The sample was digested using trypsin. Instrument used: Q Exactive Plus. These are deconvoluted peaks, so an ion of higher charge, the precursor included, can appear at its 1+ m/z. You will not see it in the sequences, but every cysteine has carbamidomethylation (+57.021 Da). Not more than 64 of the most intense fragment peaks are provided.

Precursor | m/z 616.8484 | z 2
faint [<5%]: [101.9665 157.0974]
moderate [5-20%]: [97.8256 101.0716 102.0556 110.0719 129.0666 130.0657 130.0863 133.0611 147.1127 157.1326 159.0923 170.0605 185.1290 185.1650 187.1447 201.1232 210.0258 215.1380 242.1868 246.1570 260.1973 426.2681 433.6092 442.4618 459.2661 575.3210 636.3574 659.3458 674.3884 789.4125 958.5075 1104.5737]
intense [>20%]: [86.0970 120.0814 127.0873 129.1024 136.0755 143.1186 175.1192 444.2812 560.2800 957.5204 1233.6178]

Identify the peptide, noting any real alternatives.
KFDALVDPSLK
Est. probability: 0.99
Alternatives: none

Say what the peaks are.
147.1127: y1, 260.1973: y2, 444.2812: y4, 957.5204: y9, 575.3210: b5, 674.3884: b6, 789.4125: b7, 129.1024: y1-H2O, 130.0863: y1-NH3, 242.1868: y2-H2O, 426.2681: y4-H2O, 86.0970: imm(L/I), 120.0814: imm(F)

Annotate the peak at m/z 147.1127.
m/z 147.1127 represents y1, namely the last residue (K), charge 1+.

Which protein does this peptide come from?
ATP-dependent zinc protease (ALP65_02275, A0A069PZY0), residues 153 to 163 (shared; other genes: 3).